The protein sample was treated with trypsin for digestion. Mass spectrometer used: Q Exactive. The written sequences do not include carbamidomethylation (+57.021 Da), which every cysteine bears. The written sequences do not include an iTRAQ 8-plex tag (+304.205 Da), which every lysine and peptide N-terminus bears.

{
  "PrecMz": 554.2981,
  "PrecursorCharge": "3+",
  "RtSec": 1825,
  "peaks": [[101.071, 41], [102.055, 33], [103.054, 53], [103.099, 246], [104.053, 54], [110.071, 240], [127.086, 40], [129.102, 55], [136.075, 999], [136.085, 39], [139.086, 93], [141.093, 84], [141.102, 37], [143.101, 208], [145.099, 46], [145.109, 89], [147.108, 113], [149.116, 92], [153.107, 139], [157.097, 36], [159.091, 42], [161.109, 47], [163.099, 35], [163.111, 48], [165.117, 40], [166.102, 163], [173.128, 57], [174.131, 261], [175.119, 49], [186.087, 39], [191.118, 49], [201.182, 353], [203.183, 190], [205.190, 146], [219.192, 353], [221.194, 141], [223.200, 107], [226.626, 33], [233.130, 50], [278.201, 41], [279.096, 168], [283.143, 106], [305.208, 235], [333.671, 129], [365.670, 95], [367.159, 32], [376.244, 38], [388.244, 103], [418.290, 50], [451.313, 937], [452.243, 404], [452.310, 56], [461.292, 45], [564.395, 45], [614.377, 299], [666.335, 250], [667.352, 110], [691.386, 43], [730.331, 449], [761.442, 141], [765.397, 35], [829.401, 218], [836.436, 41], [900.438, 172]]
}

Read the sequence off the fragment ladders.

Taking the precursor at m/z 554.2981 with its charge of 3+, we get a neutral mass of 1659.872 Da.

We read the y series from the C-terminus, starting from water plus a proton (19.018):
y1 451.313: +432.295 = K(+304.21)
y2 614.377: +163.064 = Y
y3 761.442: +147.065 = F
Subtract the last y ion from the whole peptide (MH+): 899.44 = an unread stretch

b fragments, read from the N-terminus, starting with one proton (1.007):
b1 452.243: +451.236 = M(+15.99) with the terminal +304.21
b3 730.331: +278.088 = possibly D + Y, or M + M(+15.99)
b4 829.401: +99.070 = V
b5 900.438: +71.037 = A
Gap from the last b ion to MH+ - H2O: 742.43 = an unread stretch

Putting the steps together: M[Oxidation][gap 278.088]VAFYK. This is not a full sequence.

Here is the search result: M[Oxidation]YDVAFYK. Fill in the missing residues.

278.088 Da is YD, whose residues add up to 278.090.
Total: 1659.879 Da calculated, 1659.872 Da from the precursor.

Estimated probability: 99%
Ions assigned: imm. M (104.05), imm. Y (136.08), whole tag (305.21), y1 (451.31), b1 (452.24), y2 (614.38), b3-CH4SO (666.34), b3 (730.33), y3 (761.44), b4-CH4SO (765.40), b4 (829.40), b5-CH4SO (836.44), b5 (900.44)